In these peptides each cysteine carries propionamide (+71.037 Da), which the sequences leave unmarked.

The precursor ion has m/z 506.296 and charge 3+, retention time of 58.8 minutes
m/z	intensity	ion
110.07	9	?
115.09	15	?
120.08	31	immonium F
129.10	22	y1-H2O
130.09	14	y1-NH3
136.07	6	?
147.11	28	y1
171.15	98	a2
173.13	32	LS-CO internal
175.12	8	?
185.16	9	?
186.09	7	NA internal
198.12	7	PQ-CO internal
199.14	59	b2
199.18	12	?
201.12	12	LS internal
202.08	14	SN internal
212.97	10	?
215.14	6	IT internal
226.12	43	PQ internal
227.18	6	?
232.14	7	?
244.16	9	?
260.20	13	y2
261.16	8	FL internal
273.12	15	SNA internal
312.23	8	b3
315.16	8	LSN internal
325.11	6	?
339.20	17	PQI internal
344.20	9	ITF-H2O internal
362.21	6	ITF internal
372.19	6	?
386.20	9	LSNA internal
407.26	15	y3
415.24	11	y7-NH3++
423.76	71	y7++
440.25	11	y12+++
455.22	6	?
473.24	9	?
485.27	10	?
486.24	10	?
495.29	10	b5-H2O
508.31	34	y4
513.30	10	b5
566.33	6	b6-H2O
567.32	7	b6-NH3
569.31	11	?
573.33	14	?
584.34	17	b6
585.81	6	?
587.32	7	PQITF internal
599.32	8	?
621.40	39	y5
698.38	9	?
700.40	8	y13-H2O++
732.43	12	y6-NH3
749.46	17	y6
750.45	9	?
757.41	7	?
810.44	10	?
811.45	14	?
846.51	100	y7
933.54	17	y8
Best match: VVLSNASPQITFLK
Estimated confidence: 99%
Monoisotopic mass: 1515.8661 Da | Explained intensity: 79% | Cleavages seen: 11 of 13 | Protein's organism: Bos taurus | Stretches of unproven order: S4-N5

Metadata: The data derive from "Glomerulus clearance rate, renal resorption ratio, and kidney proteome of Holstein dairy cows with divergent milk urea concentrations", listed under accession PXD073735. The material is from Bos taurus. Conditions of this sample: strain: German Holstein; material: kidney cortex and medulla; medium: total mixed ration, 15% crude protein. Proteins were cut into peptides with trypsin. MS/MS acquired on Q Exactive HF.